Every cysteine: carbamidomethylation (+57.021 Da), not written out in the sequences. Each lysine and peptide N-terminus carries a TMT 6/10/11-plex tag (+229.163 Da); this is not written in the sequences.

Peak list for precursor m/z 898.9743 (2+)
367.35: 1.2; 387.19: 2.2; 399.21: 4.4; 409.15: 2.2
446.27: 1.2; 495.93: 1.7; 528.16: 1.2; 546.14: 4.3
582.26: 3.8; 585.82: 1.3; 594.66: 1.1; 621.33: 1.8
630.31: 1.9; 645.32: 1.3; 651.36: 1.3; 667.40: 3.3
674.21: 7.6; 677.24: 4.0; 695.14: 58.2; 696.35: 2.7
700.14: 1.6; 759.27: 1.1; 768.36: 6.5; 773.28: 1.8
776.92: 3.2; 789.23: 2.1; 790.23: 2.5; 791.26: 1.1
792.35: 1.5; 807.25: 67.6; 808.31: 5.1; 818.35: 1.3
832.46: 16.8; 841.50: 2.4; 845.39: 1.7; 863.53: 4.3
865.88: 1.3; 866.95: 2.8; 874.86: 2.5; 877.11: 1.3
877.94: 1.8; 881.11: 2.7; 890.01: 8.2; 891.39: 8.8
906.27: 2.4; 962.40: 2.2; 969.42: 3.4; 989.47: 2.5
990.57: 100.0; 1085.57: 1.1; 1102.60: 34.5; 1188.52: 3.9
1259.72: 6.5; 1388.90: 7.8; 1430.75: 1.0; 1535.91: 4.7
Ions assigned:
409.15 → y3+
807.25 → y7+
906.27 → y8+
1102.60 → y10+
582.26 → b4+
891.39 → b7+
990.57 → b8+
1188.52 → b10+
1259.72 → b11+
1388.90 → b12+
1535.91 → b13+
832.46 → b14++
789.23 → y7-H2O+
790.23 → y7-NH3+
677.24 → b5-H2O+
667.40 → a5+
863.53 → a7+
695.14 → b5+ or b12++
890.01 → prec-H2O++
791.26 → y7-NH3+ isotope
808.31 → y7+ isotope
Potential peptides:
1. HGGTIPVVPTAEFQD	0.99
Formula: C78[13C]4H126N19[15N]O25; Monoisotopic mass: 1795.9308 Da; Precursor mass error: +1.8 ppm; Intensity explained: 81%; Backbone bonds with an ion: 9 of 14; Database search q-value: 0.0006; Source protein: Glutamate dehydrogenase 1, mitochondrial (Glud1, P26443); Peptide ends: one end was not made by the enzyme; Order not fixed by the main ion series: H1-T4, P6-V7, P9-T10

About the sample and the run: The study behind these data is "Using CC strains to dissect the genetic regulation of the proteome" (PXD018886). Sample organism: Mus musculus. Conditions of this sample: material: liver; strain: Collaborative Cross inbred strains (mixed); mixed: 10 Collaborative Cross mice of both sexes plus pooled reference channel. Proteins were proteolysed with trypsin. MS2 spectra: CID, acquired on Orbitrap Fusion Lumos. MS2 resolution: low (0.5 m/z tolerance).